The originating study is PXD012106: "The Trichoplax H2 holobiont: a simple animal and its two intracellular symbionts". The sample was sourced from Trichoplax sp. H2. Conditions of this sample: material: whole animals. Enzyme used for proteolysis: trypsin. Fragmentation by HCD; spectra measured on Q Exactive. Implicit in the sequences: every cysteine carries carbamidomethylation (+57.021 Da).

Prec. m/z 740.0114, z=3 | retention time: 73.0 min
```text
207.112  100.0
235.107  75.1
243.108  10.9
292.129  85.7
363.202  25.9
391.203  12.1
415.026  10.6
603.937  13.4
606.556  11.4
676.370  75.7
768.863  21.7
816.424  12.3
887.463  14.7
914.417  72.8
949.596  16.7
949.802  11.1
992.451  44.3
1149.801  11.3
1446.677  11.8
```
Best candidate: YAGVYECQATSTASNSPQRK - high
Modifications: only the fixed ones | Formula: C92H144N28O34S | Calculated monoisotopic mass: 2217.0120 Da | Matched intensity: 69% | Bonds covered: 5 of 19 | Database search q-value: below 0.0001 | Source protein: protein-tyrosine-phosphatase (TRIADDRAFT_57823, B3S1N2) | Measured neutral mass: 2217.012 Da
Fragment matches: 207.112 (a2); 235.107 (b2); 292.129 (b3); 363.202 (a4); 391.203 (b4); 816.424 (y7); 887.463 (y8); 914.417 (y16++); 992.451 (y18++)